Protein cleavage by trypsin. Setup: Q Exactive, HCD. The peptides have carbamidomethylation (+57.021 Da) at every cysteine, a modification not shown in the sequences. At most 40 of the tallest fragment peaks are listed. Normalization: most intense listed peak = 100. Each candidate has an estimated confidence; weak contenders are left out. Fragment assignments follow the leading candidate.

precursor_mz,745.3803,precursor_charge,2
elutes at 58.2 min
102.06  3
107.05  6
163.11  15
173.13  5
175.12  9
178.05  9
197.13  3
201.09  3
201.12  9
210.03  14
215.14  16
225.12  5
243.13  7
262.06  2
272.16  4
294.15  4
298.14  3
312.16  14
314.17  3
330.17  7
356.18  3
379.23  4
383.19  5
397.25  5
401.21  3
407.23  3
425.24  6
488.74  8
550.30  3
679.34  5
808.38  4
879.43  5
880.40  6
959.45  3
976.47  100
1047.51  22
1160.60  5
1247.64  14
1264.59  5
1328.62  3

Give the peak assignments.
| m/z | ion |
|---|---|
| 175.12 | y1 +R |
| 550.30 | y4 +LFD |
| 679.34 | y5 +E |
| 808.38 | y6 +E |
| 879.43 | y7 +A |
| 976.47 | y8 +P |
| 488.74 | y8++ |
| 1047.51 | y9 +A |
| 1160.60 | y10 +L |
| 1247.64 | y11 +S |
| 243.13 | b2 +EL |
| 330.17 | b3 +S |
| 959.45 | y8-NH3 |
| 225.12 | b2-H2O |
| 312.16 | b3-H2O |
| 425.24 | b4-H2O |
| 102.06 | a1 |
| 215.14 | a2 |
| 173.13 | internal LS-CO |
| 201.09 | internal AE |
| 201.12 | internal LS |
| 272.16 | internal SLA |
| 298.14 | internal PAE |

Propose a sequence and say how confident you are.
ELSLAPAEELFDR, 99%